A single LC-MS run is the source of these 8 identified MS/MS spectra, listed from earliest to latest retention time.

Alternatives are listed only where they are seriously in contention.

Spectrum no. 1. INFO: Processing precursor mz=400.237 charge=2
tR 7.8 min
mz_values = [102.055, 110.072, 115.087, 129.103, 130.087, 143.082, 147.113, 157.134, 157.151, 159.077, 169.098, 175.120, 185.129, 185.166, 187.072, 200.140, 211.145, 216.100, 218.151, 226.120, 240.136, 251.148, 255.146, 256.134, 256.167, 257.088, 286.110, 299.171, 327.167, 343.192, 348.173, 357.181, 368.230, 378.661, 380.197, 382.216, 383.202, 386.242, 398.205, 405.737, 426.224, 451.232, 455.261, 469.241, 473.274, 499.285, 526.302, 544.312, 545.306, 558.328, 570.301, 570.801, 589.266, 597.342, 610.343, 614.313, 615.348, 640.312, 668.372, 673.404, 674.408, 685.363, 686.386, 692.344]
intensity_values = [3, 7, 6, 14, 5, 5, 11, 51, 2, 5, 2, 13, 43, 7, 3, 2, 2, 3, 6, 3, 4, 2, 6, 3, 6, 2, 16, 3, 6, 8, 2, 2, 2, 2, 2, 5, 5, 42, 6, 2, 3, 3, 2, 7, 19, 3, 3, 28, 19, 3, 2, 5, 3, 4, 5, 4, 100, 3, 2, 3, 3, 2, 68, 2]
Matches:
#1 LAAASPAAK - 0.90
PTMs: none; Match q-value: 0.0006; From protein: Gamma-glutamyl phosphate reductase (proA, Q72AN9); Residues: 21-29; Order not fixed by the main ion series: P6-A7
Marked peaks: 115.087 = int. AA-28, 129.103 = y1-18, 130.087 = y1-17, 143.082 = int. AA, 147.113 = y1, 157.134 = a2, 159.077 = int. AS, 169.098 = int. PA, 185.129 = b2, 200.140 = y2-18, 218.151 = y2, 240.136 = int. PAA, 256.167 = b3, 299.171 = y7-18(2+), 327.167 = int. AASP, 368.230 = y4-18, 386.242 = y4, 455.261 = y5-18, 473.274 = y5, 526.302 = y6-18, 544.312 = y6, 597.342 = y7-18, 615.348 = y7, 668.372 = y8-18, 686.386 = y8

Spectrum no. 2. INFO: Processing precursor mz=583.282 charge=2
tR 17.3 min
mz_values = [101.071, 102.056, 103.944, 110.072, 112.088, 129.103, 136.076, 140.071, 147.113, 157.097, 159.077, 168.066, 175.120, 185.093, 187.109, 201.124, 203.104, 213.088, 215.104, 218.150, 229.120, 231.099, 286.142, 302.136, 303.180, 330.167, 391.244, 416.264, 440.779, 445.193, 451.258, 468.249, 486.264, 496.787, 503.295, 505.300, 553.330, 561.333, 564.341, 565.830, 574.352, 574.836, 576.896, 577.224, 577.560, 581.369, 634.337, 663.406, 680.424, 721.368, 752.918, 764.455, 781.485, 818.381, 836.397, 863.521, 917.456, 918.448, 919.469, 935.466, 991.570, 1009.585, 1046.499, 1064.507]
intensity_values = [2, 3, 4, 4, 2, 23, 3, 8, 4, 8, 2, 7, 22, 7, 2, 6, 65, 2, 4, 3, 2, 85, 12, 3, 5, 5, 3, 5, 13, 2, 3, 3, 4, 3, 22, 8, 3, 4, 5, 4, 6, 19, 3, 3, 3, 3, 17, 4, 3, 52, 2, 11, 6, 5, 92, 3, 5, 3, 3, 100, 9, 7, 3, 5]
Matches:
#1 TEVDSMSLQR - 0.99
PTMs: none; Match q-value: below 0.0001; From protein: Peptidase, M16 family, putative (DVU_2379, Q729H2); Residues: 331-340; Order not fixed by the main ion series: none
Marked peaks: 101.071 = imm(Q), 102.056 = imm(E), 112.088 = imm(R-17), 175.120 = y1, 187.109 = int. VD-28, 201.124 = int. SL, 203.104 = a2, 213.088 = b2-18, 215.104 = int. VD, 229.120 = int. EV, 231.099 = b2, 302.136 = int. VDS, 303.180 = y2, 330.167 = b3, 416.264 = y3, 445.193 = b4, 486.264 = y4-17, 503.295 = y4, 634.337 = y5, 721.368 = y6, 818.381 = y7-18, 836.397 = y7, 917.456 = y8-18, 935.466 = y8, 1046.499 = y9-18, 1064.507 = y9

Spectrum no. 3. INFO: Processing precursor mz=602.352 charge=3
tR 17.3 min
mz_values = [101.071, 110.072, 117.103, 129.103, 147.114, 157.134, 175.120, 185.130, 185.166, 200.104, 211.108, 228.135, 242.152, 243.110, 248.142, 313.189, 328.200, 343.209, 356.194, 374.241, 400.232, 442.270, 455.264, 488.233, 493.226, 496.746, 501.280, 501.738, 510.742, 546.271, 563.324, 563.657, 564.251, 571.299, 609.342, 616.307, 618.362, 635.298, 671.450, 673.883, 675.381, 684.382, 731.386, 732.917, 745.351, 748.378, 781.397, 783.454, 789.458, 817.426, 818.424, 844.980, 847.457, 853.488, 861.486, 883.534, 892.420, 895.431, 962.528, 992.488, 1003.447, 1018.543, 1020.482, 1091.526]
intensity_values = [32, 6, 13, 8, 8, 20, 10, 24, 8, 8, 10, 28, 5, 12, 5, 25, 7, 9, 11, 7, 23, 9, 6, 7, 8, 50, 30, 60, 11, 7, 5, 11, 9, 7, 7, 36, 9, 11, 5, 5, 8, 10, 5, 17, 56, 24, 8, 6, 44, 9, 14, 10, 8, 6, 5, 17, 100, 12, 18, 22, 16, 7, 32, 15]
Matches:
#1 VQLTQHSKPDVVVNIK - 0.99
PTMs: none; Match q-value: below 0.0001; From protein: Desulfoferrodoxin, ferrous iron-binding site (rbo, Q6LY36); Residues: 69-84; Order not fixed by the main ion series: H6-K8, P9-D10, N14-I15
Marked peaks: 101.071 = imm(Q), 110.072 = imm(H), 129.103 = y1-18, 147.114 = y1, 211.108 = b2-17, 228.135 = b2, 374.241 = y3, 442.270 = b4, 501.280 = b9-18(2+), 618.362 = y11(2+), 671.450 = y6, 673.883 = y12-17(2+), 732.917 = y13(2+), 789.458 = y14(2+), 844.980 = y15-17(2+), 853.488 = y15(2+), 883.534 = y8
Probable second peptide in the scan: LAQFEDTGPAR/2 at m/z 602.80, with 175.120 = y1, 185.130 = b2, 313.189 = b3, 343.209 = y3, 400.232 = y4, 616.307 = y6, 745.351 = y7, 892.420 = y8, 1020.482 = y9, 1091.526 = y10

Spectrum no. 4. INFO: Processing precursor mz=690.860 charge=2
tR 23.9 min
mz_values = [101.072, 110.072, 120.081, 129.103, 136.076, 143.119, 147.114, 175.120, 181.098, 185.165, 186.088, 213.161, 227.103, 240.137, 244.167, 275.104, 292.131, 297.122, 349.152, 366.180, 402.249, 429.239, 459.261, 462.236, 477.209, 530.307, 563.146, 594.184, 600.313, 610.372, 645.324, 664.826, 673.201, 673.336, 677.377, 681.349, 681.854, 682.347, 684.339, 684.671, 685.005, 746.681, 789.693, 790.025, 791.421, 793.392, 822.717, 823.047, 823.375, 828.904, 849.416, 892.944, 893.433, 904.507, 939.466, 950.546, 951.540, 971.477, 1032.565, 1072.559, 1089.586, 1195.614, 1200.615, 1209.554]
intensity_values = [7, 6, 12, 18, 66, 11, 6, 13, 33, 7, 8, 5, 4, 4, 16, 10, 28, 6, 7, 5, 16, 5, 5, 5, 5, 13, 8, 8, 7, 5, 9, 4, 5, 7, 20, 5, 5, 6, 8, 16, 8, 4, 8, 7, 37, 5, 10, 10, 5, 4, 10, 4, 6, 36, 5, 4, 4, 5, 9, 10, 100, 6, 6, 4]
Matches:
#1 YQGQLNFQGAVR - 0.99
PTMs: none; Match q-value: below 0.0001; From protein: Polymer-forming cytoskeletal protein (DVU_0784, Q72DZ5); Residues: 16-27; Order not fixed by the main ion series: Y1-Q2, G9-V11
Marked peaks: 101.072 = imm(Q), 120.081 = imm(F), 136.076 = imm(Y), 175.120 = y1, 186.088 = int. QG, 275.104 = b2-17, 292.131 = b2, 349.152 = b3, 402.249 = y4, 477.209 = b4, 530.307 = y5, 677.377 = y6, 681.854 = p-18(2+), 682.347 = p-17(2+), 791.421 = y7, 904.507 = y8, 1032.565 = y9, 1072.559 = y10-17, 1089.586 = y10, 1200.615 = y11-17

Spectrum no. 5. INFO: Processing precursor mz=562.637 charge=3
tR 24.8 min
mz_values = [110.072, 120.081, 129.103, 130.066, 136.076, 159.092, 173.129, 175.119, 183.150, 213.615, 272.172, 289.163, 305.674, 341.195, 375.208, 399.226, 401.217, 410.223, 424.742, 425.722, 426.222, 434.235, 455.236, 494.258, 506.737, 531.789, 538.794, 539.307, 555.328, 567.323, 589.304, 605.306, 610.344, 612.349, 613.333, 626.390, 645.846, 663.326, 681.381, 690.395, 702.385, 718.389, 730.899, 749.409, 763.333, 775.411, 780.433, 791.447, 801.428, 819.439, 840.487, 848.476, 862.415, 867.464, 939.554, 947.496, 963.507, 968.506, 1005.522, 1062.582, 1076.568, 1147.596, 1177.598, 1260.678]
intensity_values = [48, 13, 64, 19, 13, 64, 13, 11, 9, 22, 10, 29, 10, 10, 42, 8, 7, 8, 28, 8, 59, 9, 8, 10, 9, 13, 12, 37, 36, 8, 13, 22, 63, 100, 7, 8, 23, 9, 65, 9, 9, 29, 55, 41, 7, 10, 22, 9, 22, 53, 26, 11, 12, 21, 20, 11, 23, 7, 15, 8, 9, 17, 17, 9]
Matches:
#1 VREGYLTWAALHGGR - 0.99
PTMs: none; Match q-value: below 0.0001; From protein: Thymidylate kinase (tmk, Q72A57); Residues: 170-184; Order not fixed by the main ion series: V1-Y5
Marked peaks: 110.072 = imm(H), 136.076 = imm(Y), 159.092 = imm(W), 175.119 = y1, 213.615 = y4(2+), 289.163 = y3, 305.674 = y6(2+), 341.195 = y7(2+), 401.217 = b7-18(2+), 410.223 = b7(2+), 425.722 = y8-17(2+), 426.222 = y4, 434.235 = y8(2+), 494.258 = b8-18(2+), 539.307 = y5, 605.306 = b5, 610.344 = y6, 681.381 = y7, 690.395 = a6, 718.389 = b6, 791.447 = a7, 801.428 = b7-18, 819.439 = b7, 867.464 = y8, 968.506 = y9, 1005.522 = b8, 1147.596 = b10, 1260.678 = b11
Probable second peptide in the scan: KVGLLDVDVHGPSVPR/3 at m/z 563.32, with 272.172 = y2, 555.328 = y5, 612.349 = y6, 626.390 = b6, 749.409 = y7, 840.487 = b8, 848.476 = y8, 939.554 = b9, 963.507 = y9, 1177.598 = y11

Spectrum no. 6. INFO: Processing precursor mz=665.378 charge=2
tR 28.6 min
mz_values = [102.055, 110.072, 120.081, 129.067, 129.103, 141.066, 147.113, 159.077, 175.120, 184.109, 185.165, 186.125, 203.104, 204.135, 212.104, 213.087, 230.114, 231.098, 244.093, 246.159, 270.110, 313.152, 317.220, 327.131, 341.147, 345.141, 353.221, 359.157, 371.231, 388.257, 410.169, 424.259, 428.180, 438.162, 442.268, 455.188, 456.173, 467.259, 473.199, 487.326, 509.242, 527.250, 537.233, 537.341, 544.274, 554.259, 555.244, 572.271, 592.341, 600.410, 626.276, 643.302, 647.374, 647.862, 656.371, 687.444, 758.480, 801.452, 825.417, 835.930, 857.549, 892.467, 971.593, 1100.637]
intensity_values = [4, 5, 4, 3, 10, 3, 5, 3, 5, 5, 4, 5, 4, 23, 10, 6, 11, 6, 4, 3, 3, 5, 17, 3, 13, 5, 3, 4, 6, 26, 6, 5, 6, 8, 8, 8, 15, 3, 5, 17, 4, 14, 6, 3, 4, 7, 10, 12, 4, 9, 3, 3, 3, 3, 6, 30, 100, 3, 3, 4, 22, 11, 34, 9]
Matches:
#1 AGTENVASIVALGK - 0.99
PTMs: none; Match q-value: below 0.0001; From protein: Cysteine desulfurase (DVU_0664, Q72EB4); Residues: 234-247; Order not fixed by the main ion series: A1-G2
Marked peaks: 102.055 = imm(E), 129.067 = b2, 129.103 = y1-18, 141.066 = int. GT-18, 147.113 = y1, 159.077 = int. GT, 186.125 = y2-18, 203.104 = int. TE-28, 204.135 = y2, 212.104 = b3-18, 213.087 = int. TE-18, 230.114 = b3, 231.098 = int. TE, 244.093 = int. EN, 317.220 = y3, 327.131 = int. TEN-18, 341.147 = b4-18, 345.141 = int. TEN, 359.157 = b4, 371.231 = y4-17, 388.257 = y4, 455.188 = b5-18, 456.173 = b5-17, 473.199 = b5, 487.326 = y5, 544.274 = a6, 554.259 = b6-18, 555.244 = b6-17, 572.271 = b6, 592.341 = y12-18(2+), 600.410 = y6, 626.276 = b7-17, 643.302 = b7, 656.371 = p-18(2+), 687.444 = y7, 758.480 = y8, 825.417 = b9-18, 857.549 = y9, 971.593 = y10, 1100.637 = y11

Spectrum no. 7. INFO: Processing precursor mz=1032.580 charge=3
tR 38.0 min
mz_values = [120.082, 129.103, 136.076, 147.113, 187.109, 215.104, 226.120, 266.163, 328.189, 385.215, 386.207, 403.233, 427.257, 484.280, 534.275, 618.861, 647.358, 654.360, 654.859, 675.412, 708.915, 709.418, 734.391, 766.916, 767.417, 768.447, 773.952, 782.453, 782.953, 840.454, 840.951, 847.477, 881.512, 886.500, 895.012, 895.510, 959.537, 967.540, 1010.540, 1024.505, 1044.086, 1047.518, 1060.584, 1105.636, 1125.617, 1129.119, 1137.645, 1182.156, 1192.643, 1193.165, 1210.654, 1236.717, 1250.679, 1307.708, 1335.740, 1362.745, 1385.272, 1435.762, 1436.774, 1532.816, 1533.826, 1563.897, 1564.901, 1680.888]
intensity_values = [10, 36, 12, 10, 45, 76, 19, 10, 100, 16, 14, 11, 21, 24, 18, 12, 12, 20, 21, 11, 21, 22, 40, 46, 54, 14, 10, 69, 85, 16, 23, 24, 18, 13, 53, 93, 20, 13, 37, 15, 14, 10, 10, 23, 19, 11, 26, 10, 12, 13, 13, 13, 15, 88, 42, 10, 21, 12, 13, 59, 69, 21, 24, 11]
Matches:
#1 DVLVGIDKHKPTIFPGAPSIYISLMQQK - 0.99
PTMs: none; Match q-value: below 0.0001; From protein: Long-chain-fatty-acid--CoA ligase (fadD, Q72C31); Residues: 284-311; Order not fixed by the main ion series: D1-V2, I6-K10, P11-I13, G16-A17, S19-I20
Marked peaks: 120.082 = imm(F), 129.103 = y1-18, 136.076 = imm(Y), 147.113 = y1, 187.109 = a2, 215.104 = b2, 226.120 = int. PGA, 266.163 = int. KH, 328.189 = b3, 386.207 = y3-17, 403.233 = y3, 427.257 = b4, 484.280 = b5, 534.275 = y4, 647.358 = y5, 654.360 = y11(2+), 654.859 = y11(2+) 13C, 708.915 = b13(2+), 709.418 = b13(2+) 13C, 734.391 = y6, 766.916 = y14(2+), 767.417 = y14(2+) 13C, 782.453 = b14(2+), 782.953 = b14(2+) 13C, 840.454 = y15(2+), 840.951 = y15(2+) 13C, 847.477 = y7, 886.500 = b17-17(2+), 895.012 = b17(2+), 895.510 = b17(2+) 13C, 959.537 = b9-18, 1010.540 = y8, 1105.636 = b10, 1192.643 = y10-18, 1210.654 = y10, 1307.708 = y11, 1435.762 = y13, 1436.774 = y13 13C, 1532.816 = y14, 1533.826 = y14 13C, 1563.897 = b14, 1564.901 = b14 13C

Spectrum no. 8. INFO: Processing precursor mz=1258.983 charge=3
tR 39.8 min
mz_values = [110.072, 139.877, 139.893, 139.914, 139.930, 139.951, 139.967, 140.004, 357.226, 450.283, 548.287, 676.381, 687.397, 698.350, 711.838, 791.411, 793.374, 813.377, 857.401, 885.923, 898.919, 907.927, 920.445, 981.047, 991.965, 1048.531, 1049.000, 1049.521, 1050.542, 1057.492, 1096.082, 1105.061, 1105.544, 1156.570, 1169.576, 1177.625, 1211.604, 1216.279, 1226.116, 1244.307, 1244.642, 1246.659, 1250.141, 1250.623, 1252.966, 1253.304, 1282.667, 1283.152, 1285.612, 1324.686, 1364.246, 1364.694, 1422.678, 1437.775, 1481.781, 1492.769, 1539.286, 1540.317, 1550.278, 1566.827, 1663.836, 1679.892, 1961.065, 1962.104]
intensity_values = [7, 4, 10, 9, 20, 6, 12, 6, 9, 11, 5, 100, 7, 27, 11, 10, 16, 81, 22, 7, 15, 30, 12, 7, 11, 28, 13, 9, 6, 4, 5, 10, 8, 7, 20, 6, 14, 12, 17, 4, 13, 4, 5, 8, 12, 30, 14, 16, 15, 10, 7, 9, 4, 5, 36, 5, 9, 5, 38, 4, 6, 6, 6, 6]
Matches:
#1 TVRPEDDPFVEHYQTPAILEILYKEDPEFRK - 0.99
PTMs: none; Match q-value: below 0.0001; From protein: DUF2193 domain-containing protein (MMP0961, Q6LYM9); Residues: 77-107; Order not fixed by the main ion series: T1-R3, P4-D6, P8-F9, P16-A17, P27-E28, F29-K31
Marked peaks: 110.072 = imm(H), 357.226 = b3, 450.283 = y3, 676.381 = y5, 698.350 = b6, 711.838 = b12(2+), 791.411 = y6, 793.374 = b13(2+), 813.377 = b7, 857.401 = b14(2+), 898.919 = b15-18(2+), 907.927 = b15(2+), 920.445 = y7, 981.047 = y16(2+), 991.965 = b17(2+), 1048.531 = y8, 1057.492 = b9, 1105.061 = b19(2+), 1156.570 = b10, 1169.576 = b20(2+), 1211.604 = y9, 1226.116 = b21(2+), 1252.966 = p-18(3+), 1253.304 = p-17(3+), 1282.667 = b22(2+), 1285.612 = b11, 1324.686 = y10, 1422.678 = b12, 1437.775 = y11, 1481.781 = y24(2+), 1492.769 = b25(2+), 1539.286 = y25(2+), 1550.278 = b26(2+), 1566.827 = y12, 1679.892 = y13, 1961.065 = y16

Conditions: The study covers Nitratidesulfovibrio vulgaris str. Hildenborough and Methanococcus maripaludis S2. Recorded for this sample: material: whole cells; medium: CCMA medium, anaerobic, 37 °C; time: stationary phase. The protease used was trypsin. Data were collected with HCD fragmentation on Orbitrap Exploris 480.